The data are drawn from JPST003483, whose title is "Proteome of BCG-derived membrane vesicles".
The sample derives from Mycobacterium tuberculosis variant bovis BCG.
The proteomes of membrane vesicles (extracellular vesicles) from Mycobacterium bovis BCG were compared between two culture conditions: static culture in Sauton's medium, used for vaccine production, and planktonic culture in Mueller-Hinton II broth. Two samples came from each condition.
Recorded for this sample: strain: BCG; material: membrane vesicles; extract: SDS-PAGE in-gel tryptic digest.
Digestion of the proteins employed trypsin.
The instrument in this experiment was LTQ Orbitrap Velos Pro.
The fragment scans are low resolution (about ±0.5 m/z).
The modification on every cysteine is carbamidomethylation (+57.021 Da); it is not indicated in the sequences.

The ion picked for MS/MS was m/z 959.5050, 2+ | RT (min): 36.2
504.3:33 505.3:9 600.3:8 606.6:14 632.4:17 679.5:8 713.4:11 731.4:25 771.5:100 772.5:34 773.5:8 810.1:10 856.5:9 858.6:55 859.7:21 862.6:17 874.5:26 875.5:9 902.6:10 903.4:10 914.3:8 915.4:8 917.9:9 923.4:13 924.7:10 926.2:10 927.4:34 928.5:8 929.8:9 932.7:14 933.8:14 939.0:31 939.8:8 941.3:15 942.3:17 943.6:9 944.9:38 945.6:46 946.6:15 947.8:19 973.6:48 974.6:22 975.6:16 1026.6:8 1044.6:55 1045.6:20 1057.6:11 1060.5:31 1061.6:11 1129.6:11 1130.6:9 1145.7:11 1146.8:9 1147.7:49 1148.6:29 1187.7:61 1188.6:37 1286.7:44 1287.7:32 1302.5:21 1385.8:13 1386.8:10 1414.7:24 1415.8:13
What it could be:
1) GGISAFVVE[+14.0157]ADSPGITVER, 0.90
Molecular formula: C84H136N22O29
Intensity explained: 69%
Source protein: Probable acyl-CoA dehydrogenase FadE10 (fadE10, P9WQF7)
Location: 227-245
Taxon: Mycobacterium tuberculosis
Observed mass: 1916.995 Da
Residues whose order the peaks leave open: I3-F6, P13-I15, T16-R19
Ion assignments:
504.3 33 y4
505.3 9 y4 M+1
600.3 8 unknown
606.6 14 unknown
632.4 17 b7
679.5 8 unknown
713.4 11 b8-H2O
731.4 25 b8
771.5 100 y7
772.5 34 y7 M+1
773.5 8 unknown
810.1 10 unknown
856.5 9 b9-H2O
858.6 55 y8
859.7 21 y8 M+1
862.6 17 unknown
874.5 26 b9
875.5 9 b9 M+1
902.6 10 y17++
903.4 10 unknown
914.3 8 unknown
915.4 8 unknown
917.9 9 unknown
923.4 13 unknown
924.7 10 unknown
926.2 10 unknown
927.4 34 unknown
928.5 8 unknown
929.8 9 unknown
932.7 14 unknown
933.8 14 unknown
939.0 31 unknown
939.8 8 unknown
941.3 15 unknown
942.3 17 unknown
943.6 9 unknown
944.9 38 unknown
945.6 46 b10
946.6 15 b10 M+1
947.8 19 unknown
973.6 48 y9
974.6 22 y9 M+1
975.6 16 unknown
1026.6 8 y10-H2O
1044.6 55 y10
1045.6 20 y10 M+1
1057.6 11 unknown
1060.5 31 b11
1061.6 11 b11 M+1
1129.6 11 b12-H2O
1130.6 9 b12-H2O M+1
1145.7 11 unknown
1146.8 9 unknown
1147.7 49 b12
1148.6 29 b12 M+1
1187.7 61 y11
1188.6 37 y11 M+1
1286.7 44 y12
1287.7 32 y12 M+1
1302.5 21 unknown
1385.8 13 y13
1386.8 10 y13 M+1
1414.7 24 b15
1415.8 13 b15 M+1